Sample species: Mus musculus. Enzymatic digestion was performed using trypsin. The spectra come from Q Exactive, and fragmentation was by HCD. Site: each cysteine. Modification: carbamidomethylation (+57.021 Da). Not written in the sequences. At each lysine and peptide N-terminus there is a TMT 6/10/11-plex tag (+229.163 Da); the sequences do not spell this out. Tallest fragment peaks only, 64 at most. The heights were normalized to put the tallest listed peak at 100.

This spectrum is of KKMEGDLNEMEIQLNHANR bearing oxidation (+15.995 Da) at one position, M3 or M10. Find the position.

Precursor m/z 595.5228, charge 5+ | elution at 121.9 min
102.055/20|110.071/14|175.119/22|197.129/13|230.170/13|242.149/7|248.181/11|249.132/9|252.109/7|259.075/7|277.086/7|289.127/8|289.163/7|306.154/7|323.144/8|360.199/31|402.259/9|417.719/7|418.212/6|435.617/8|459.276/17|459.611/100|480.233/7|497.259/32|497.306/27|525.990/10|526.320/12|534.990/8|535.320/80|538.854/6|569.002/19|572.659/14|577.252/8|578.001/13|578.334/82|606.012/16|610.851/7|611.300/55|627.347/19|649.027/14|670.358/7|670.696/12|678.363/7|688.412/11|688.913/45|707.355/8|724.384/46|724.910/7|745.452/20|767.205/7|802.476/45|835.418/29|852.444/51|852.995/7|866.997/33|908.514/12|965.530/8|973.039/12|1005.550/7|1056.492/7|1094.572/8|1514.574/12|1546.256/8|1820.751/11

Position of the modification: M10. Written out: KKMEGDLNEM(ox)EIQLNHANR. There is a fit between b6+++ at 459.611, b8+++ at 535.320 and b9+++ at 578.334 and M10, and none between b6+++ at 459.611, b8+++ at 535.320 and b9+++ at 578.334 and M3.

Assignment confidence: 0.99
Peak identities: 459.61: b6+++ | 578.33: b9+++ | 535.32: b8+++ | 611.30: y5 | 852.44: y7 | 724.38: y6 | 688.91: b6++ | 802.48: b8++ | 867.00: b9++ | 497.26: y4 | 360.20: y3 | 835.42: y7-NH3 | 497.31: b7+++ | 175.12: y1 | 745.45: b7++ | 102.06: immonium E | 627.35: b10+++ | 110.07: immonium H | 230.17: tag ion | 670.70: b11+++ isotope | 249.13: y4++ | 402.26: b4+++ | 323.14: int NHA | 1094.57: y9 | 965.53: y8 | 707.36: y6-NH3 | 480.23: y4-NH3 | 289.16: y2 | 277.09: int EM(ox) | 259.08: int EM(ox)-H2O | 252.11: int NH | 242.15: int IQ | 670.36: b11+++ | 306.15: y5++ | 418.21: y7-NH3++